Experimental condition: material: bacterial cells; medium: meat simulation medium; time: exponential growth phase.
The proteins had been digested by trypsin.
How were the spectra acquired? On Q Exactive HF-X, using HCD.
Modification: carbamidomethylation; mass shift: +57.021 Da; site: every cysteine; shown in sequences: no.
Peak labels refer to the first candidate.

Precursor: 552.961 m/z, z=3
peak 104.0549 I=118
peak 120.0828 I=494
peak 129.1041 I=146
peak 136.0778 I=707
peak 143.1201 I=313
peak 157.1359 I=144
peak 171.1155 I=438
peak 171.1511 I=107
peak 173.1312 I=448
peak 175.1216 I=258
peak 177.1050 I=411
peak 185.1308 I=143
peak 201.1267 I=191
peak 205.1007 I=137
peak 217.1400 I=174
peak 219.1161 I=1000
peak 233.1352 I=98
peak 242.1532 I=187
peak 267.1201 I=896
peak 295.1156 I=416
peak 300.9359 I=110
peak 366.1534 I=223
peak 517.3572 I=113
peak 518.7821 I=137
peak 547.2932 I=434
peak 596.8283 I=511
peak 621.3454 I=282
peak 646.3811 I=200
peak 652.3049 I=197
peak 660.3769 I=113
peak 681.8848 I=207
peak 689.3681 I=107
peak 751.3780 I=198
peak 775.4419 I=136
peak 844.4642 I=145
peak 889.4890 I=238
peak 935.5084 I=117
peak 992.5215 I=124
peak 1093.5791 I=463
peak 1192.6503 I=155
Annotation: 175.1216 y1 | 517.3572 y4 | 775.4419 y6 | 889.4890 y7 | 518.7821 y8++ | 1093.5791 y9 | 547.2932 y9++ | 1192.6503 y10 | 596.8283 y10++ | 681.8848 y12++ | 295.1156 b2 | 366.1534 b3 | 267.1201 a2 | 143.1201 internal-AV-CO | 171.1155 internal-AV | 177.1050 internal-GF-CO | 205.1007 internal-GF | 104.0549 imm(M) | 120.0828 imm(F) | 136.0778 imm(Y)
Shortlist:
  YMAVVGFNEETIKR [0.99]
Mods: none; Explained intensity: 62%; Bond coverage: 9 of 13; Precursor neutral mass: 1655.861 Da; Order not fixed by the main ion series: Y1-M2, T11-K13